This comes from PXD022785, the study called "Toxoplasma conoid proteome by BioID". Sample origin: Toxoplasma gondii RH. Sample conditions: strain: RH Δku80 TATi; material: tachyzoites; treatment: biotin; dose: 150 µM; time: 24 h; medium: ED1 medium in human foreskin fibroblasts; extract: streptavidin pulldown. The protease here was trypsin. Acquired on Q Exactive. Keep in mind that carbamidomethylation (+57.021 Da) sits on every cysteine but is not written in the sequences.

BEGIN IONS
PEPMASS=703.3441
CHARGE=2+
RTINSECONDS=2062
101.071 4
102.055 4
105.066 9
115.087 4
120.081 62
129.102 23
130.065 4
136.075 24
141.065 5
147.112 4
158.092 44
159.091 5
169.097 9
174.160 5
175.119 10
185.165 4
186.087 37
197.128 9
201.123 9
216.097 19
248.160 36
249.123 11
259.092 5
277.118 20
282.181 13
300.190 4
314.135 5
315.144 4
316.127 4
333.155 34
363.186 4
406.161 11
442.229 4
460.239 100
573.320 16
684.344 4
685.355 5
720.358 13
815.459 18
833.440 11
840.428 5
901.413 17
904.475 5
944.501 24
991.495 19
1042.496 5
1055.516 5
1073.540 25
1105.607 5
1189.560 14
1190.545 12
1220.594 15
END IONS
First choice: NAFEEIEIPDTK (99%)
Modified residues: none
Error: -2.6 ppm
Intensity explained: 68%
Bonds covered: 9 of 11
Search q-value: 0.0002
Species: Toxoplasma gondii
Neutral mass: 1404.674 Da
Assignments: 460.239 -> y4 | 120.081 -> immonium F | 158.092 -> a2 | 186.087 -> b2 | 248.160 -> y2 | 333.155 -> b3 | 1073.540 -> y9 | 944.501 -> y8 | 129.102 -> y1-H2O | 277.118 -> int. FE | 815.459 -> y7 | 573.320 -> y5 | 1220.594 -> y10 | 249.123 -> int. FE-CO | 406.161 -> int. FEE | 314.135 -> int. PDT | 259.092 -> int. EE | 1055.516 -> y9-H2O | 684.344 -> y6-H2O | 315.144 -> b3-H2O | 147.112 -> y1 | 363.186 -> y3 | 316.127 -> b3-NH3 | 102.055 -> immonium E | 442.229 -> y4-H2O